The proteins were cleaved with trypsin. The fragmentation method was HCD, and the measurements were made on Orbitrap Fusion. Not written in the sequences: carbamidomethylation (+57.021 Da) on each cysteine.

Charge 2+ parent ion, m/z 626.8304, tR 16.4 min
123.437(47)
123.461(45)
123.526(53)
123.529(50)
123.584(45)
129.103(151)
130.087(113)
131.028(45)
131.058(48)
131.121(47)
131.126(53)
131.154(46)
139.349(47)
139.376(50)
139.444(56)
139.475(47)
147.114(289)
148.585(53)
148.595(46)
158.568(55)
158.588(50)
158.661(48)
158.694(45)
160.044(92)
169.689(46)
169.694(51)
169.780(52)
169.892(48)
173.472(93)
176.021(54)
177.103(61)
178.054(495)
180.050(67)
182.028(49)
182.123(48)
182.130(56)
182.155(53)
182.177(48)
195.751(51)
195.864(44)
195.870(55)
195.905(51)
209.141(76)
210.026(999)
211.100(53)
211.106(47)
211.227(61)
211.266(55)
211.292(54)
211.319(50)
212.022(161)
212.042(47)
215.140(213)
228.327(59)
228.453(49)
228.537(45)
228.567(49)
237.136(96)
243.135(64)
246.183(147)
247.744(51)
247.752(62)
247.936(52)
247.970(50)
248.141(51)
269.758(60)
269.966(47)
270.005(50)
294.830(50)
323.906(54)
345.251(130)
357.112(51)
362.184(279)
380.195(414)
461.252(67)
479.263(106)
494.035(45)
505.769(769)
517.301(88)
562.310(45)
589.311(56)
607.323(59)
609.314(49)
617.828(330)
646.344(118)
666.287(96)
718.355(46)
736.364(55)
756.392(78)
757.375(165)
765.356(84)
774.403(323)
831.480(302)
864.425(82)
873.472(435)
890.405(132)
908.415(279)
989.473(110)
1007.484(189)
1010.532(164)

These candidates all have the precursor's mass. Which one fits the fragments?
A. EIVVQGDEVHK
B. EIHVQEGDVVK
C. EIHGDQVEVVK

B fits best. Count of matched b and y ions: 5 for A, 17 for B and 11 for C.

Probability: 99%
Peak identities: 505.769 (y9²⁺); 873.472 (y8); 380.195 (b3); 617.828 (parent-H2O²⁺); 774.403 (y7); 147.114 (y1); 362.184 (b3-H2O); 908.415 (b8); 215.140 (a2); 1007.484 (b9); 757.375 (y7-NH3); 1010.532 (y9); 129.103 (y1-H2O); 246.183 (y2); 890.405 (b8-H2O); 345.251 (y3); 646.344 (y6); 130.087 (y1-NH3); 989.473 (b9-H2O); 479.263 (b4); 237.136 (HV internal); 517.301 (y5); 756.392 (y7-H2O); 209.141 (HV-CO internal); 461.252 (b4-H2O); 243.135 (b2); 607.323 (b5); 589.311 (b5-H2O); 736.364 (b6); 718.355 (b6-H2O); 562.310 (y10²⁺)